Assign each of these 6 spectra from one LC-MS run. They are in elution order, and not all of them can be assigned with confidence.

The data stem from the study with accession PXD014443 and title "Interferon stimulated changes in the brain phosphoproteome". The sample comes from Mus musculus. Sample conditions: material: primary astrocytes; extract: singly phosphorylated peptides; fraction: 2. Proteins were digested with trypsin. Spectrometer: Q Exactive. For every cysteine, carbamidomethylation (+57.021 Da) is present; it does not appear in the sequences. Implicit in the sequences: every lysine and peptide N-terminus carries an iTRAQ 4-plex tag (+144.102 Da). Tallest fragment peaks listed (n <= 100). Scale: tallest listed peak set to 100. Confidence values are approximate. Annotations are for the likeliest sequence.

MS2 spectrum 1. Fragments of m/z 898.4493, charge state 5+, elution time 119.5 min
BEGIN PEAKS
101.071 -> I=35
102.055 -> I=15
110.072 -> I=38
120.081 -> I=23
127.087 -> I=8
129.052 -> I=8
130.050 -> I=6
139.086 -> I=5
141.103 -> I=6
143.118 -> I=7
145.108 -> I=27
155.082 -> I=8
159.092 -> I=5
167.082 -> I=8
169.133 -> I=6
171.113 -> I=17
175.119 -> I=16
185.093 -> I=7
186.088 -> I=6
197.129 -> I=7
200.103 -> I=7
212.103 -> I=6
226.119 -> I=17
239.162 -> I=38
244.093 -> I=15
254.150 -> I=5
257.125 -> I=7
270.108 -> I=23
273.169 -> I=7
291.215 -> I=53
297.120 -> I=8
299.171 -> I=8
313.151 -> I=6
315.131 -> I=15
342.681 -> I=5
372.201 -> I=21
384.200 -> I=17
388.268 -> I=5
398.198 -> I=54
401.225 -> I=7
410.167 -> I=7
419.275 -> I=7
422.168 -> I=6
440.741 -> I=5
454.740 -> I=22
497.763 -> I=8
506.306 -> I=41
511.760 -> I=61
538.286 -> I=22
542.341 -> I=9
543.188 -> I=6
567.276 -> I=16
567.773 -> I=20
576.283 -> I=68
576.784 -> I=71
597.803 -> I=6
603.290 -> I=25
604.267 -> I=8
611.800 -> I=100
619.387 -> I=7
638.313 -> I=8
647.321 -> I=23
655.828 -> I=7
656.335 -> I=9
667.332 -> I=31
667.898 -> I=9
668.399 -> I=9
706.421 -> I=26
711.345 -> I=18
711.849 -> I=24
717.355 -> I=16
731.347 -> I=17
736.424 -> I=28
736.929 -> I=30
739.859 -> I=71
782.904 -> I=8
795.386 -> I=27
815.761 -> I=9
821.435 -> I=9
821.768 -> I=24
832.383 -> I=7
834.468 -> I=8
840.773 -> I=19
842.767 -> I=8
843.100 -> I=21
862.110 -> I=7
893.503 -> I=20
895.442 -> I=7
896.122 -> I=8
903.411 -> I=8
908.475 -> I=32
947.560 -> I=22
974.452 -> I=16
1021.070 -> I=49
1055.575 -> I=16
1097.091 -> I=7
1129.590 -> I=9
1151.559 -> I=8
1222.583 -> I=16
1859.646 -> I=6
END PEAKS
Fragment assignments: Imm-Q = 101.071; Imm-E = 102.055; Imm-H = 110.072; internal-GP-CO = 127.087; internal-GI-CO = 143.118; tag ion = 145.108; internal-GP = 155.082; internal-PS-H2O = 167.082; internal-GI = 171.113; internal-PS = 185.093; internal-QG = 186.088; internal-AQ = 200.103; internal-GPG = 212.103; internal-NE = 244.093; internal-AQG = 257.125; internal-PGD = 270.108; b1 = 273.169; y1 = 291.215; internal-NEA-H2O = 297.120; internal-QGI = 299.171; internal-TGPG = 313.151; internal-NEA = 315.131; b2-NH3 = 384.200; b5(2+) = 398.198; b2 = 401.225; y2 = 419.275; b6(2+) = 454.740; y3 = 506.306; b7(2+) = 511.760; b3 = 538.286; b8-H2O(2+) = 567.276; b8-NH3(2+) = 567.773; b8(2+) = 576.283; b8(2+) iso1 = 576.784; b9-NH3(2+) = 603.290; b9(2+) = 611.800; y4 = 619.387; b10-H2O(2+) = 638.313; b10(2+) = 647.321; b4 = 667.332; y9(2+) = 667.898; y9(2+) iso1 = 668.399; y5 = 706.421; b11(2+) = 711.345; b11(2+) iso1 = 711.849; b12-NH3(2+) = 731.347; y10(2+) = 736.424; y10(2+) iso1 = 736.929; b12(2+) = 739.859; b5 = 795.386; y6 = 834.468; y13(2+) = 893.503; b6 = 908.475; y7 = 947.560; y16(2+) = 1021.070; y17-H3PO4(2+) = 1055.575; b8 = 1151.559; b9 = 1222.583
Candidate peptides:
1. QQHEQLNEAAQGILTGPGDM[+15.9949]S[+79.9663]PSASQVHKDLQSISQK at M+2 (0.90)
2. QQHEQLNEAAQGILT[+79.9663]GPGDM[+15.9949]SPSASQVHKDLQSISQK at M+2 (0.05)
From protein: Microtubule-actin cross-linking factor 1, isoforms 1/2/3/4 (Macf1, Q9QXZ0)
Protein's organism: Mus musculus

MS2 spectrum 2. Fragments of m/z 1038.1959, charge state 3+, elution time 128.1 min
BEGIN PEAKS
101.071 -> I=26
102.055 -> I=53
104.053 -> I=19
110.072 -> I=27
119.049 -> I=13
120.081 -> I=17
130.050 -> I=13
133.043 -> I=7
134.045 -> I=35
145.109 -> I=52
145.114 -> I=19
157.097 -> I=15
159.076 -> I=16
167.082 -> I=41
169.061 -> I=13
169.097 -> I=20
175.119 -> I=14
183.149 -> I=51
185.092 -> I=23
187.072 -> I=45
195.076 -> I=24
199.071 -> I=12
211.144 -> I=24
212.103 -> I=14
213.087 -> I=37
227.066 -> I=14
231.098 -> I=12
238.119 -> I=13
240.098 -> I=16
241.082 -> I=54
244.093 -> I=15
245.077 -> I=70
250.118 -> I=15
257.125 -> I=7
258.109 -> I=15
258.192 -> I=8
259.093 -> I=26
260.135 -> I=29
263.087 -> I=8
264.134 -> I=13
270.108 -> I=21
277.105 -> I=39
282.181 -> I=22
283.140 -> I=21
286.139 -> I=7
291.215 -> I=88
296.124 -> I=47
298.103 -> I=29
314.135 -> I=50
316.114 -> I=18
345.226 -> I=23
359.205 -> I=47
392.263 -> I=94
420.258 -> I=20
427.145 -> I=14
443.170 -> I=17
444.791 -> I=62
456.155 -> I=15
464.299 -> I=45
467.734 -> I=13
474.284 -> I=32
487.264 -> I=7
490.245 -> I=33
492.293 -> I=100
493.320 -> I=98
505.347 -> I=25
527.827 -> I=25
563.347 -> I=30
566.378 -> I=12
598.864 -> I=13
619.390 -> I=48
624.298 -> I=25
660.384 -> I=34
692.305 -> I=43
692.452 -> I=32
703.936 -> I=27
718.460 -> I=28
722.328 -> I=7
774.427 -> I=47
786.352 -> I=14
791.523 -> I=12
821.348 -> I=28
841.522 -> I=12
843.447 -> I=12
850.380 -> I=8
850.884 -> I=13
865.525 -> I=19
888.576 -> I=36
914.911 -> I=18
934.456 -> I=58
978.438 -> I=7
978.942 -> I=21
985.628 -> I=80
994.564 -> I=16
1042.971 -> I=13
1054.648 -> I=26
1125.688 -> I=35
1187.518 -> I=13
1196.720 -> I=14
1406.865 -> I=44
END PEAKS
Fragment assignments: Imm-E = 102.055; Imm-M = 104.053; Imm-F = 120.081; Imm-C(cam) = 133.043; tag ion = 145.109; b1 = 258.192; internal-API = 282.181; internal-PAN = 283.140; y1 = 291.215; internal-PDT-H2O = 296.124; internal-PDT = 314.135; b2 = 345.226; y2 = 420.258; internal-PANC = 443.170; y5(2+) = 444.791; a3 = 464.299; b3-H2O = 474.284; b3 = 492.293; y6(2+) = 493.320; y7-H3PO4(2+) = 527.827; y8-H3PO4(2+) = 563.347; internal-PPVK = 566.378; y9-H3PO4(2+) = 598.864; b5 = 660.384; y3 = 692.452; y11-H3PO4(2+) = 703.936; b6 = 774.427; y4 = 791.523; y5 = 888.576; b7 = 934.456; y6 = 985.628; y7-H3PO4 = 1054.648; y8-H3PO4 = 1125.688; y9-H3PO4 = 1196.720; y11-H3PO4 = 1406.865
Candidate peptides:
1. ISFPANCPDTMASAPIAAS[+79.9663]PPVKEK at M+1 (0.99)
From protein: Actin filament-associated protein 1-like 2 (Afap1l2, Q5DTU0)
Protein's organism: Mus musculus

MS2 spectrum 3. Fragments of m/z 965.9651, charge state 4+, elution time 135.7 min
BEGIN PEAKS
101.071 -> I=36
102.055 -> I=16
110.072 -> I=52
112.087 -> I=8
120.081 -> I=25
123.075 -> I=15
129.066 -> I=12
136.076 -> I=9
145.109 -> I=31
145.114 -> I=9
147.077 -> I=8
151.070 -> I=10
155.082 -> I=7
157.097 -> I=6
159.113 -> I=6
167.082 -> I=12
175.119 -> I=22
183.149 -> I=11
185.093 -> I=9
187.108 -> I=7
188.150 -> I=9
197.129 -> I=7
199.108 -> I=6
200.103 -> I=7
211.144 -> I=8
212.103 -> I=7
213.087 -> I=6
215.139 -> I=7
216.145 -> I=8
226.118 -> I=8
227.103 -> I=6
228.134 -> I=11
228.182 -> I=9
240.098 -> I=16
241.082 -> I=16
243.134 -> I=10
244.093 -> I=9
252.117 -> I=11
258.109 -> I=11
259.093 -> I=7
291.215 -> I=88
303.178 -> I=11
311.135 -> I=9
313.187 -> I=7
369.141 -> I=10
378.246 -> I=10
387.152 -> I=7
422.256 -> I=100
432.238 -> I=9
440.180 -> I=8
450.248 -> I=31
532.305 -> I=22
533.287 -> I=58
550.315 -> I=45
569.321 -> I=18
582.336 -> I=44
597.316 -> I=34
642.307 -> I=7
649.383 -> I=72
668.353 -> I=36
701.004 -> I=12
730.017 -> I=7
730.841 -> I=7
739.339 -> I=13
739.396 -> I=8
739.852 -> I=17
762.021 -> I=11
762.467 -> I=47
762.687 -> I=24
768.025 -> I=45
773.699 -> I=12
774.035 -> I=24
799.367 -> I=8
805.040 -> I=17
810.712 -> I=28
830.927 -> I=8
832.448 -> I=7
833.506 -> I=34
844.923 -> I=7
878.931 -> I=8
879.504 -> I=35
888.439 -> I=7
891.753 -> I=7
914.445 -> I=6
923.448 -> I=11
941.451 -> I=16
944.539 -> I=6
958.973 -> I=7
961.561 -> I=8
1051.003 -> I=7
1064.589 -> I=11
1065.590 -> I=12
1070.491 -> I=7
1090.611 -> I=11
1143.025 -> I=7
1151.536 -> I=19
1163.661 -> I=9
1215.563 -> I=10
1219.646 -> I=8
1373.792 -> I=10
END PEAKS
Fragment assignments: Imm-Q = 101.071; Imm-E = 102.055; Imm-H = 110.072; Imm-R-NH3 = 112.087; Imm-F = 120.081; tag ion = 145.109; internal-PL-CO = 183.149; a1 = 188.150; internal-QA = 200.103; internal-PL = 211.144; internal-LE-CO = 215.139; b1 = 216.145; internal-VQ = 228.134; internal-EQ-H2O = 240.098; internal-EE-H2O = 241.082; internal-LE = 243.134; internal-EN = 244.093; internal-EQ = 258.109; internal-EE = 259.093; y1 = 291.215; b2 = 303.178; internal-QAL = 313.187; internal-EEQ-H2O = 369.141; internal-EEQ = 387.152; y2 = 422.256; b3-H2O = 432.238; b3 = 450.248; y3-H2O = 532.305; y3-NH3 = 533.287; y3 = 550.315; a4 = 569.321; b4 = 597.316; y4 = 649.383; b5 = 668.353; b12-NH3(2+) = 730.841; b6 = 739.396; y5 = 762.467; y6 = 833.506; b15-H3PO4(2+) = 878.931; b16-H3PO4(2+) = 914.445; b8 = 941.451; y7-NH3 = 944.539; y16-H2O(2+) = 958.973; y7 = 961.561; b9 = 1070.491; y8 = 1090.611; b21-H3PO4(2+) = 1151.536; y31(3+) = 1215.563; y9 = 1219.646
Candidate peptides:
1. ASFFAASDENHRPLS[+79.9663]AASNSDQLEEQALVQMK at M+1 (0.70)
2. ASFFAASDENHRPLSAAS[+79.9663]NSDQLEEQALVQMK at M+1 (0.15)
3. ASFFAASDENHRPLSAASNS[+79.9663]DQLEEQALVQMK at M+1 (0.10)
From protein: Signal-induced proliferation-associated 1-like protein 1 (Sipa1l1, Q8C0T5)
Protein's organism: Mus musculus

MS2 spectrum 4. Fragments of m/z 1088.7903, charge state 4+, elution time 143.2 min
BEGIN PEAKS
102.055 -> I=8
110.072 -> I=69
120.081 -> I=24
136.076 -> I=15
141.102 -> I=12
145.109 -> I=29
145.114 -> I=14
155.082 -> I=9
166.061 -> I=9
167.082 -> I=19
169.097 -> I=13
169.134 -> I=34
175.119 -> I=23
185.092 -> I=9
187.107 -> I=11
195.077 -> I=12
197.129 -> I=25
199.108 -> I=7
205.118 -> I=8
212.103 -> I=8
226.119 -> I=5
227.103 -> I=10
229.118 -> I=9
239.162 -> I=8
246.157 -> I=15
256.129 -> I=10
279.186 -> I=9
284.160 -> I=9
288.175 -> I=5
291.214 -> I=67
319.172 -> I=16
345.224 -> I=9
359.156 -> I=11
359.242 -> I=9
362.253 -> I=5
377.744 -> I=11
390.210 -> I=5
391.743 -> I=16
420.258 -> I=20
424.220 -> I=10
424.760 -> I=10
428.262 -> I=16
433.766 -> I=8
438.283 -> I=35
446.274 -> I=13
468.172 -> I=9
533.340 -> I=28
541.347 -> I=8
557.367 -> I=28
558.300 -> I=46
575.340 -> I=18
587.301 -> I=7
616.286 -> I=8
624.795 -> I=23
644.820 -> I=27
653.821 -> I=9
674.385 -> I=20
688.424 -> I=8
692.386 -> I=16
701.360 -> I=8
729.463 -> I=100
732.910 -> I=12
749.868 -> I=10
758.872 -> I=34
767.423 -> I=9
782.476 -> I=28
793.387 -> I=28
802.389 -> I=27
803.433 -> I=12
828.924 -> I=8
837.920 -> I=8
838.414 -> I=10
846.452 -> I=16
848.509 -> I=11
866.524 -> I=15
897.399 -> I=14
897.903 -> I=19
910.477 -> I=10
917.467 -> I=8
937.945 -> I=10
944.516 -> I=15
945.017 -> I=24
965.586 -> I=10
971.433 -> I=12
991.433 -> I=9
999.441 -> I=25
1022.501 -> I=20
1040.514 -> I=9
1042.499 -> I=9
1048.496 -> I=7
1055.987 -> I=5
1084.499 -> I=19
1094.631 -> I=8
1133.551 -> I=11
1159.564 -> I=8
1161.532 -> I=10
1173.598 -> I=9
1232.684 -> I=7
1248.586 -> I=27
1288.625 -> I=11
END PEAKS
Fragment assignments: Imm-E = 102.055; Imm-H = 110.072; Imm-F = 120.081; tag ion = 145.109; internal-ASP = 256.129; y1 = 291.214; internal-SPSS = 359.156; y2 = 420.258; y6-H2O(2+) = 424.760; y6(2+) = 433.766; y3 = 533.340; b10-NH3(2+) = 616.286; b10(2+) = 624.795; y5 = 729.463; y12(2+) = 732.910; y13-H2O(2+) = 767.423; y14-NH3(2+) = 803.433; y15-H3PO4(2+) = 846.452; y6-H2O = 848.509; y6 = 866.524; b16(2+) = 897.399; b16(2+) iso1 = 897.903; y17-H3PO4(2+) = 944.516; y17-H3PO4(2+) iso1 = 945.017; y7 = 965.586; b18(2+) = 999.441; b19(2+) = 1055.987; b20(2+) = 1084.499; y8 = 1094.631; b9 = 1133.551; b10 = 1248.586
Candidate peptides:
1. NRGTGFNQNN[+0.9840]GTGSENFGLGVVPVS[+79.9663]ASPSSVEVHPVLEK at M+1 (0.85)
From protein: YTH domain-containing family protein 3 (Ythdf3, Q8BYK6)
Protein's organism: Mus musculus

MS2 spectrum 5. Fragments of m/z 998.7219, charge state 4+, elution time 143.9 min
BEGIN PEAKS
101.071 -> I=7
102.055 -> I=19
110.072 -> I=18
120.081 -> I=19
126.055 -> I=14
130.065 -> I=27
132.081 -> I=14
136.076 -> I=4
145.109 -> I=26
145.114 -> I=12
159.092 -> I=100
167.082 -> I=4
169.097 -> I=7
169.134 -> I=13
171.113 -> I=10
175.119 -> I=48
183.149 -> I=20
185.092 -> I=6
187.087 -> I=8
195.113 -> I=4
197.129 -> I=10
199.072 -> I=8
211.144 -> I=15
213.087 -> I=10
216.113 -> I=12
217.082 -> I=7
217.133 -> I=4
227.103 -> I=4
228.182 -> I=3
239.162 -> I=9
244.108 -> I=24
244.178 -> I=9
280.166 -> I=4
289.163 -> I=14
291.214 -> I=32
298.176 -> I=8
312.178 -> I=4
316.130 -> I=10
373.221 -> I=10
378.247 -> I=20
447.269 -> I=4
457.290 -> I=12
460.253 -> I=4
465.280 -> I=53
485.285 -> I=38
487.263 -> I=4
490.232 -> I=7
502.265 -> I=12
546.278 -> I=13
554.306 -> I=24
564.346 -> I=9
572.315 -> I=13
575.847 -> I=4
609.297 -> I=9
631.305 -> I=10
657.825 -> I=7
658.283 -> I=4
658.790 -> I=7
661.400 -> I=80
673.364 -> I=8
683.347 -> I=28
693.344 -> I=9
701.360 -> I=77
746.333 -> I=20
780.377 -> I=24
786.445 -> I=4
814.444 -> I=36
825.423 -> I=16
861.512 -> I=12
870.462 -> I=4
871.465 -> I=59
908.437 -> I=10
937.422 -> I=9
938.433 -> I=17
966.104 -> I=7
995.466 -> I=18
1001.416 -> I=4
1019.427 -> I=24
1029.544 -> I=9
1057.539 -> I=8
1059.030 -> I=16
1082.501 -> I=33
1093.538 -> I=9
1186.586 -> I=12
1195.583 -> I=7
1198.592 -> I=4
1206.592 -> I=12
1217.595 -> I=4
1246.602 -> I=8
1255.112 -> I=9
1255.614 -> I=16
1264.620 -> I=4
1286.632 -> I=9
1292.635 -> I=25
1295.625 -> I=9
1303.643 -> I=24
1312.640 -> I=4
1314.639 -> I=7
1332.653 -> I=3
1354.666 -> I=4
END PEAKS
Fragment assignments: Imm-Q = 101.071; Imm-E = 102.055; Imm-H = 110.072; Imm-F = 120.081; tag ion = 145.109; Imm-W = 159.092; internal-SP-H2O = 167.082; internal-PV-CO = 169.134; internal-IG = 171.113; y1 = 175.119; internal-PL-CO = 183.149; internal-SP = 185.092; internal-PP = 195.113; internal-PV = 197.129; internal-SE-H2O = 199.072; internal-PL = 211.144; internal-GW-CO = 216.113; internal-SE = 217.082; internal-PE = 227.103; internal-GW = 244.108; internal-PLS-H2O = 280.166; b2 = 289.163; internal-PLS = 298.176; y2 = 312.178; internal-WE = 316.130; a4 = 457.290; b4 = 485.285; y4 = 546.278; b5-H2O = 554.306; b5 = 572.315; a6 = 673.364; b6-H2O = 683.347; y5 = 693.344; b6 = 701.360; y6 = 780.377; a7 = 786.445; b7 = 814.444; b8 = 871.465; y7 = 908.437; y8 = 995.466; a9 = 1029.544; b9 = 1057.539; y20(2+) = 1059.030; y9 = 1082.501; y21-H3PO4(2+) = 1093.538; b10 = 1186.586; y10 = 1195.583; y24-H3PO4(2+) = 1255.112; y24-H3PO4(2+) iso1 = 1255.614; y11 = 1292.635; y25-H3PO4(2+) = 1303.643
Candidate peptides:
1. GSPVSEIGWETPPPES[+79.9663]PRLGGGSAEPLSSQSFSFHR at M+1 (0.95)
From protein: Beta-1-syntrophin (Sntb1, Q99L88)
Protein's organism: Mus musculus

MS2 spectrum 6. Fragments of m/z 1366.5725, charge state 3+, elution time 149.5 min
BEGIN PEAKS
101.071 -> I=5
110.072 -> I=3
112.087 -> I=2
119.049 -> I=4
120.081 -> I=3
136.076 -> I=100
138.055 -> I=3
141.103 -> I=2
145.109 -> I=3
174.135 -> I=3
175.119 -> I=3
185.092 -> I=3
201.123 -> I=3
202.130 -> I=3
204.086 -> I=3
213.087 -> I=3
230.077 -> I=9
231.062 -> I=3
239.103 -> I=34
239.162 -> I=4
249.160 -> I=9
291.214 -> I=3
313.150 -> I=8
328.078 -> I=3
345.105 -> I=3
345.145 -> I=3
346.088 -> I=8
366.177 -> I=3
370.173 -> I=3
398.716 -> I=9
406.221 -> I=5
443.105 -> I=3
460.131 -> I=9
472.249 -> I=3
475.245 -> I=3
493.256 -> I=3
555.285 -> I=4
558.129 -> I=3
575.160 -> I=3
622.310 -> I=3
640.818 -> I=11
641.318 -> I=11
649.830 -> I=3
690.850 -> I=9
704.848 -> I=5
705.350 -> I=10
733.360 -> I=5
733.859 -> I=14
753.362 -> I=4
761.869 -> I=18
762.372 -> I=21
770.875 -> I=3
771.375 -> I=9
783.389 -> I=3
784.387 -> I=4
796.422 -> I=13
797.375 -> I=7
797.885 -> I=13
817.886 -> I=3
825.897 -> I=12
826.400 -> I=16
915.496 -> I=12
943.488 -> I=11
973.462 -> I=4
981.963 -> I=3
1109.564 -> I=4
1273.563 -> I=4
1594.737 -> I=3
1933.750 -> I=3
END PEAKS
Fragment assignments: Imm-Q = 101.071; Imm-R-NH3 = 112.087; Imm-F = 120.081; Imm-Y = 136.076; tag ion = 145.109; a1 = 174.135; internal-PS = 185.092; b1 = 202.130; internal-DN = 230.077; internal-DD = 231.062; y2 = 239.103; internal-PSQ = 313.150; internal-DND = 345.105; internal-DDD = 346.088; internal-GPSQ = 370.173; b6(2+) = 398.716; b3 = 406.221; internal-DNDD = 460.131; b7(2+) = 472.249; b4-H2O = 475.245; b4 = 493.256; b9-H3PO4(2+) = 555.285; b5-H2O = 622.310; b11-H3PO4(2+) = 640.818; b11-H3PO4(2+) iso1 = 641.318; b12-H3PO4(2+) = 704.848; b12-H3PO4(2+) iso1 = 705.350; b13-H3PO4(2+) = 733.360; b13-H3PO4(2+) iso1 = 733.859; b14-H3PO4(2+) = 761.869; b14-H3PO4(2+) iso1 = 762.372; b6 = 796.422; b16-H3PO4(2+) = 825.897; b16-H3PO4(2+) iso1 = 826.400; a7 = 915.496; b7 = 943.488; b19-H3PO4(2+) = 981.963; b9-H3PO4 = 1109.564
Candidate peptides:
1. GFGSFRFPS[+79.9663]GNQGGAGPSQGSGGGTGGSVYTEDNDDDLYG at M+2 (0.90)
From protein: Transitional endoplasmic reticulum ATPase (Vcp, Q01853)
Protein's organism: Mus musculus